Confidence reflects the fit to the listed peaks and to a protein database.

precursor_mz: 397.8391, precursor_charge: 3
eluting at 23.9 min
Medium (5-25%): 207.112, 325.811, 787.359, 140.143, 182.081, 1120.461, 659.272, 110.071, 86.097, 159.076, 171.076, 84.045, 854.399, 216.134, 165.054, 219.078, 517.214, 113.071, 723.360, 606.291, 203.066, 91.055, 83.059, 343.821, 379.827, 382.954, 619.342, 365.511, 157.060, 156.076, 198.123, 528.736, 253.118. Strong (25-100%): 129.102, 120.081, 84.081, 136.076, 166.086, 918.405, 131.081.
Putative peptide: ASDMKDM(ox)SKY
Confidence in the match: 99%
Modifications: oxidation on M7; Calculated mass: 1190.4948 Da; Share of listed intensity explained: 35%; Cleavages seen: 6 of 9; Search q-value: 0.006; From protein: Suppressor of IKBKE 1 (SIKE1, Q9BRV8); Protein positions: 58-67; Neutral mass: 1190.495 Da
Assigned peaks: y1 182.08, y5 659.27, y6 787.36, y7 918.41, y8^2 517.21, y9 1120.46, b2 159.08, y6-CH4SO 723.36, y7-CH4SO 854.40, a2 131.08, K-NH3 immonium 84.08, Y immonium 136.08

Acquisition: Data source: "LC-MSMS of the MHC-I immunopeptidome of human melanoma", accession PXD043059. organism=Homo sapiens. Experimental condition: extract: MHC class I immunoprecipitated peptides. Protease treatment was omitted before the peptides were measured. Spectra from orbitrap.